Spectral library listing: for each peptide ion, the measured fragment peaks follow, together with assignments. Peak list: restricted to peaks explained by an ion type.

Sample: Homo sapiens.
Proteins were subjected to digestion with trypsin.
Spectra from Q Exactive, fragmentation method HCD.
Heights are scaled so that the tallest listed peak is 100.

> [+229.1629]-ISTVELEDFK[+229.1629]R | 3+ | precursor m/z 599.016
120.081 / 33 "Imm-F" | 158.093 / 4 "y1-NH3" | 173.128 / 3 "int TV-CO" |
175.119 / 39 "y1" | 201.124 / 3 "int TV" | 230.170 / 100 "tag ion" |
315.259 / 16 "a1" | 340.226 / 68 "y3++" | 343.254 / 26 "b1" |
397.740 / 25 "y4++" | 430.287 / 14 "b2" | 505.336 / 3 "int FK[+229.1629]" |
513.325 / 6 "b3-H2O" | 515.353 / 4 "y2-NH3" | 518.805 / 20 "y6++" |
531.333 / 38 "b3" | 602.409 / 6 "a4" | 630.402 / 34 "b4" |
662.420 / 6 "y3-NH3" | 679.447 / 16 "y3" | 683.382 / 12 "y9++" |
726.895 / 22 "y10++" | 759.447 / 59 "b5" | 777.447 / 6 "y4-NH3" |
872.530 / 6 "b6" | 906.487 / 11 "y5-NH3" | 923.516 / 4 "y5" |
1116.599 / 21 "b8" | 1165.649 / 6 "y7"
Assignment confidence: confident, 99%

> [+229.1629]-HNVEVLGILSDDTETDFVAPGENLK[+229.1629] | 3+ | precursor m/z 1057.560
120.081 / 5 "Imm-F" | 155.081 / 4 "int PG" | 201.124 / 4 "int LS" |
213.087 / 4 "int TE-H2O" | 217.082 / 6 "int DT" | 230.170 / 30 "tag ion" |
231.097 / 5 "int TE" | 284.125 / 7 "int PGE" | 290.673 / 3 "b3++" |
318.094 / 3 "int SDD" | 339.234 / 3 "a1" | 355.195 / 22 "b4++" |
364.151 / 4 "int TDF" | 367.229 / 12 "b1" | 376.276 / 44 "y1" |
398.168 / 5 "int PGEN" | 404.730 / 18 "b5++" | 419.141 / 5 "int SDDT" |
431.178 / 5 "int LSDD" | 443.764 / 18 "y6++" | 452.265 / 3 "b6-H2O++" |
461.272 / 8 "b6++" | 479.283 / 5 "y7++" | 481.272 / 15 "b2" |
489.360 / 19 "y2" | 489.782 / 48 "b7++" | 546.325 / 11 "b8++" |
552.347 / 5 "a3" | 580.341 / 19 "b3" | 603.404 / 20 "y3" |
681.389 / 5 "a4" | 709.384 / 55 "b4" | 732.449 / 7 "y4" |
780.459 / 10 "a5" | 789.467 / 20 "y5" | 802.925 / 4 "b13-H2O++" |
808.453 / 44 "b5" | 868.510 / 4 "y6-H2O" | 869.498 / 5 "y6-NH3" |
886.520 / 100 "y6" | 893.544 / 4 "a6" | 921.537 / 37 "b6" |
939.545 / 4 "y7-H2O" | 957.558 / 50 "y7" | 978.558 / 56 "b7" |
1063.647 / 10 "a8" | 1091.643 / 39 "b8" | 1203.701 / 5 "y9" |
1204.725 / 20 "b9" | 1318.714 / 3 "y10" | 1406.783 / 5 "b11" |
1521.820 / 4 "b12"
Assignment confidence: confident, 99%

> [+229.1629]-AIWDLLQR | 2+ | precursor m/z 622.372
158.092 / 7 "y1-NH3" | 159.092 / 5 "Imm-W" | 175.119 / 39 "y1" |
230.170 / 100 "tag ion" | 242.150 / 6 "int LQ" | 273.212 / 19 "a1" |
286.151 / 17 "y2-NH3" | 301.208 / 43 "b1" | 302.115 / 6 "int WD" |
303.178 / 7 "y2" | 386.297 / 7 "a2" | 414.292 / 25 "b2" |
415.197 / 11 "int IWD" | 416.262 / 5 "y3" | 529.347 / 58 "y4" |
600.370 / 6 "b3" | 644.377 / 5 "y5" | 715.398 / 95 "b4" |
828.482 / 27 "b5" | 830.453 / 12 "y6" | 941.568 / 10 "b6" |
943.537 / 9 "y7"
Assignment confidence: confident, 99%

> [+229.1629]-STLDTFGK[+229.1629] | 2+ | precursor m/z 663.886
120.081 / 8 "Imm-F" | 230.170 / 100 "tag ion" | 289.207 / 10 "a1" |
317.202 / 21 "b1" | 376.276 / 21 "y1" | 390.254 / 8 "a2" |
418.249 / 23 "b2" | 433.297 / 32 "y2" | 503.339 / 9 "a3" |
531.334 / 9 "b3" | 580.367 / 16 "y3" | 628.352 / 4 "b4-H2O" |
646.361 / 66 "b4" | 654.881 / 7 "prec-H2O++" | 681.413 / 43 "y4" |
719.413 / 2 "a5" | 729.396 / 4 "b5-H2O" | 747.407 / 13 "b5" |
796.440 / 17 "y5" | 866.482 / 5 "a6" | 876.464 / 4 "b6-H2O" |
894.472 / 9 "b6" | 909.523 / 9 "y6" | 951.503 / 3 "b7" |
1010.570 / 8 "y7"
Assignment confidence: confident, 99%